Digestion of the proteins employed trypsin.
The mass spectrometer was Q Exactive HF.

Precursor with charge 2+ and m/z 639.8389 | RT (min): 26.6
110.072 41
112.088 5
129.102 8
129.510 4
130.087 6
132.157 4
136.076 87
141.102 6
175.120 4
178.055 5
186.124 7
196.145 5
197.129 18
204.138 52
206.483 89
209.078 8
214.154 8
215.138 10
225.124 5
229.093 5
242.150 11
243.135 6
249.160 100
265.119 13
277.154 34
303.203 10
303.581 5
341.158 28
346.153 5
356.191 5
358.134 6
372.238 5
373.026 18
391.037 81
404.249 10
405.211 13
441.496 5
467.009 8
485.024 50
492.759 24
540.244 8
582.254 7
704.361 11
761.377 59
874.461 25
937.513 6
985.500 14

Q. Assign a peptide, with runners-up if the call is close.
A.
* YLQIGGNETVGK, probability 99%

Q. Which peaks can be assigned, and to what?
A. 249.160 a2 | 136.076 imm. Y | 761.377 y8 | 277.154 b2 | 874.461 y9 | 492.759 y10-H2O 2+ | 985.500 y10-NH3 | 405.211 b3 | 242.150 internal LQ | 704.361 y7 | 303.203 y3 | 404.249 y4 | 129.102 y1-H2O | 214.154 internal LQ-CO | 186.124 y2-H2O | 130.087 y1-NH3 | 358.134 internal GGNE | 356.191 internal QIGG | 229.093 internal GGN

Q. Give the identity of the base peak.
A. Ion: a2. m/z: 249.160. Corresponds to the first 2 residues (YL), charge 1+, minus CO.

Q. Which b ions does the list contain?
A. b2 and b3.